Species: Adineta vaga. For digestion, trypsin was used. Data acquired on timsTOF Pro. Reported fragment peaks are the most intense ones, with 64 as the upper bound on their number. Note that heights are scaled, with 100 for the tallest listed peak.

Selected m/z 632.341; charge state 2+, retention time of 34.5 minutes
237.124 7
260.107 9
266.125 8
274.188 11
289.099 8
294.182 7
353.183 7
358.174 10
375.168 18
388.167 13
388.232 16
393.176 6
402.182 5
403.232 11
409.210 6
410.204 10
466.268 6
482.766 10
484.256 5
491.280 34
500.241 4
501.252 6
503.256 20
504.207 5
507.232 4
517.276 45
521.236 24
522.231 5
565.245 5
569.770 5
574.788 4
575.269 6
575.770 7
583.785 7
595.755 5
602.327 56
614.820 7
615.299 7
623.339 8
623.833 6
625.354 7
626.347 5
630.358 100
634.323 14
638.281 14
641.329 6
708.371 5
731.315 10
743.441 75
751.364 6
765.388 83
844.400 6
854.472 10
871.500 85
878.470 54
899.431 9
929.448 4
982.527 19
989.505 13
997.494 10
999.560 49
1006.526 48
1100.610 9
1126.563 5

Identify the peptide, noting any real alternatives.
YTQQIINEVR (prob. 0.99)

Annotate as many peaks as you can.
237.124 (a2), 274.188 (y2), 358.174 (TQQ internal), 375.168 (b3-H2O), 393.176 (b3), 403.232 (y3), 491.280 (y8-H2O++), 500.241 (y4-NH3), 504.207 (b4-NH3), 517.276 (y4), 521.236 (b4), 623.339 (parent-H2O++), 623.833 (parent-NH3++), 630.358 (y5), 634.323 (b5), 743.441 (y6), 854.472 (y7-NH3), 871.500 (y7), 982.527 (y8-NH3), 999.560 (y8), 1100.610 (y9)
Likely interfering peptide: HQVFIGGDDFK, 2+, precursor 631.81. Ions: 266.125 (b2), 294.182 (y2), 409.210 (y3), 638.281 (y6), 751.364 (y7), 997.494 (y9)